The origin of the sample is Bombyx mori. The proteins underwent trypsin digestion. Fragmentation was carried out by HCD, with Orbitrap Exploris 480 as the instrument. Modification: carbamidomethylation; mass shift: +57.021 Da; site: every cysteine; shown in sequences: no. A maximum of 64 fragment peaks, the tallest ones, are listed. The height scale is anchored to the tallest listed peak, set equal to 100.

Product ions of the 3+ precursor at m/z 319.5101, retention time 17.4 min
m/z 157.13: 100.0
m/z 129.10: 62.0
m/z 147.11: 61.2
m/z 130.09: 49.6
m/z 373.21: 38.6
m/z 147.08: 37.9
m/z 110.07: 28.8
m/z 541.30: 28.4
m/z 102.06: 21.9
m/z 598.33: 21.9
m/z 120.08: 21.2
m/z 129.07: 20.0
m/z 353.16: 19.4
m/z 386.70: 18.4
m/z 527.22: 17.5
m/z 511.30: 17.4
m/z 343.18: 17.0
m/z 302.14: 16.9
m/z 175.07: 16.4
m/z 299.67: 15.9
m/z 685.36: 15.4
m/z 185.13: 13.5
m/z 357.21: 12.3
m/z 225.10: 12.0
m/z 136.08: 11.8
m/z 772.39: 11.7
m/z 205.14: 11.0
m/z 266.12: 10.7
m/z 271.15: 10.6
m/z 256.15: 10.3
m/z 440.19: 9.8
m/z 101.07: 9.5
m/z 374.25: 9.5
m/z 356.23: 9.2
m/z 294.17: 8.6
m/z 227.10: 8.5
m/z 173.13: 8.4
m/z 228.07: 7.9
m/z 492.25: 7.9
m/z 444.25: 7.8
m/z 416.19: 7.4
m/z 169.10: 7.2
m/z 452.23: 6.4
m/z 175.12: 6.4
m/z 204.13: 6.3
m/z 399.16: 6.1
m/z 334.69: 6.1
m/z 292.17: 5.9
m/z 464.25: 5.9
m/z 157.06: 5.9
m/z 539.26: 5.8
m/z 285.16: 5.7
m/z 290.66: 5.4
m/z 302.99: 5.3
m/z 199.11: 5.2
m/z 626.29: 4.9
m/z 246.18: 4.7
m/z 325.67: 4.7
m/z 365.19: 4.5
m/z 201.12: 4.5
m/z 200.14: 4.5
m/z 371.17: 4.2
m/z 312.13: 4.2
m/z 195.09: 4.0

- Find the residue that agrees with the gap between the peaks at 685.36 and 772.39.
  The residue matching the gap of 87.03 is serine (S), residue mass 87.03.

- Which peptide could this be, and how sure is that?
  1. ALSSSHQVK: 0.99

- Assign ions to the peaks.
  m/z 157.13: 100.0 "a2"
m/z 129.10: 62.0 "y1-18"
m/z 147.11: 61.2 "y1"
m/z 130.09: 49.6 "y1-17"
m/z 373.21: 38.6 "n/a"
m/z 147.08: 37.9 "internal SS-28"
m/z 110.07: 28.8 "imm. H"
m/z 541.30: 28.4 "n/a"
m/z 102.06: 21.9 "n/a"
m/z 598.33: 21.9 "y5"
m/z 120.08: 21.2 "n/a"
m/z 129.07: 20.0 "n/a"
m/z 353.16: 19.4 "internal SHQ"
m/z 386.70: 18.4 "y7^2+"
m/z 527.22: 17.5 "n/a"
m/z 511.30: 17.4 "y4"
m/z 343.18: 17.0 "y6^2+"
m/z 302.14: 16.9 "n/a"
m/z 175.07: 16.4 "internal SS"
m/z 299.67: 15.9 "y5^2+"
m/z 685.36: 15.4 "y6"
m/z 185.13: 13.5 "b2"
m/z 357.21: 12.3 "y3-17"
m/z 225.10: 12.0 "internal SH"
m/z 136.08: 11.8 "n/a"
m/z 772.39: 11.7 "y7"
m/z 205.14: 11.0 "n/a"
m/z 266.12: 10.7 "internal HQ"
m/z 271.15: 10.6 "n/a"
m/z 256.15: 10.3 "y4^2+"
m/z 440.19: 9.8 "internal SSHQ"
m/z 101.07: 9.5 "imm. Q"
m/z 374.25: 9.5 "n/a"
m/z 356.23: 9.2 "y3-18"
m/z 294.17: 8.6 "n/a"
m/z 227.10: 8.5 "n/a"
m/z 173.13: 8.4 "internal LS-28"
m/z 228.07: 7.9 "n/a"
m/z 492.25: 7.9 "n/a"
m/z 444.25: 7.8 "n/a"
m/z 416.19: 7.4 "n/a"
m/z 169.10: 7.2 "n/a"
m/z 452.23: 6.4 "internal SHQV"
m/z 175.12: 6.4 "n/a"
m/z 204.13: 6.3 "n/a"
m/z 399.16: 6.1 "internal SSSH"
m/z 334.69: 6.1 "n/a"
m/z 292.17: 5.9 "n/a"
m/z 464.25: 5.9 "n/a"
m/z 157.06: 5.9 "internal SS-18"
m/z 539.26: 5.8 "n/a"
m/z 285.16: 5.7 "n/a"
m/z 290.66: 5.4 "y5-18^2+"
m/z 302.99: 5.3 "n/a"
m/z 199.11: 5.2 "n/a"
m/z 626.29: 4.9 "n/a"
m/z 246.18: 4.7 "y2"
m/z 325.67: 4.7 "n/a"
m/z 365.19: 4.5 "internal HQV"
m/z 201.12: 4.5 "internal LS"
m/z 200.14: 4.5 "n/a"
m/z 371.17: 4.2 "n/a"
m/z 312.13: 4.2 "internal SSH"
m/z 195.09: 4.0 "n/a"

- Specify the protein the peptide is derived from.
  Delta-aminolevulinic acid dehydratase (692373, A0A8R2G9E3), residues 602 to 610 (other genes whose proteins hold it: 2).